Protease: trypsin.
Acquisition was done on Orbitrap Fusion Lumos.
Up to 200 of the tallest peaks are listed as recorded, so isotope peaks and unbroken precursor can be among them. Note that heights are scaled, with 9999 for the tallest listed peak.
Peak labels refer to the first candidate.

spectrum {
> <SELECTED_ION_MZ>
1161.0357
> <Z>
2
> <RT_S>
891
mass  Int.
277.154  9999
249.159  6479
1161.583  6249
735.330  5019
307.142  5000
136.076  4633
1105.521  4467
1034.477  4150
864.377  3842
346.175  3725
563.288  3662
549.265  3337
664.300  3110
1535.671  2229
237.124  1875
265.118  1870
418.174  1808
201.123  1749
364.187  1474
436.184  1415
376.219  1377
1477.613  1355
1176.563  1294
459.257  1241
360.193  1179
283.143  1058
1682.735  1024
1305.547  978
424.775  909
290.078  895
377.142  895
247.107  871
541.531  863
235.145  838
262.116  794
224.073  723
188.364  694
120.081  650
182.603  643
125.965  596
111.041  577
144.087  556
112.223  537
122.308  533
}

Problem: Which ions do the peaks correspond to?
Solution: 307.14: y2 +C(cam)K, 436.18: y3 +E, 549.27: y4 +L, 664.30: y5 +D, 735.33: y6 +A, 864.38: y7 +E, 1034.48: y9 +GL, 1105.52: y10 +A, 1176.56: y11 +A, 1477.61: y14 +GDE, 277.15: b2 +LY, 376.22: b3 +V, 418.17: y3-H2O, 459.26: b4-H2O, 249.16: a2, 201.12: internal VT, 237.12: internal TY-CO, 247.11: internal TY-H2O, 262.12: internal FGG, 265.12: internal TY, 290.08: internal EC(cam), 346.18: internal YVT-H2O, 364.19: internal YVT, 377.14: internal FGGD, 120.08: imm(F), 136.08: imm(Y)

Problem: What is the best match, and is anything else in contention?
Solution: LYVTYFGGDEAAGLEADLEC(cam)K, 99%

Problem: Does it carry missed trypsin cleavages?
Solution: There are none.